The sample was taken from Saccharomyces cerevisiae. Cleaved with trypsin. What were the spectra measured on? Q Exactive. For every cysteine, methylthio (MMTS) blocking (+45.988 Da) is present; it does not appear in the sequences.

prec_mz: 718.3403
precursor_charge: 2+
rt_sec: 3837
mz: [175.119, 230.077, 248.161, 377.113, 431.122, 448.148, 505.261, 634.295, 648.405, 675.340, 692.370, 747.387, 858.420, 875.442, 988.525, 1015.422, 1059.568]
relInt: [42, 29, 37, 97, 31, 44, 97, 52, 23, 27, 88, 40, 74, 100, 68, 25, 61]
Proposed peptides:
1) DNM(ox)AIQLEGAETK [secure, 99%]
PTMs: oxidation on M3
Molecular formula: C58H98N16O24S
Mass error: -0.0 ppm
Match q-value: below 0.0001
Protein: Uncharacterized protein RSN1 (RSN1, Q03516)
Residues: 239-251
Species: Saccharomyces cerevisiae
Labelled peaks: 230.077 is b2 | 248.161 is y2 | 377.113 is b3 | 431.122 is b4-NH3 | 448.148 is b4 | 505.261 is y5 | 634.295 is y6 | 747.387 is y7 | 858.420 is y8-NH3 | 875.442 is y8 | 988.525 is y9 | 1059.568 is y10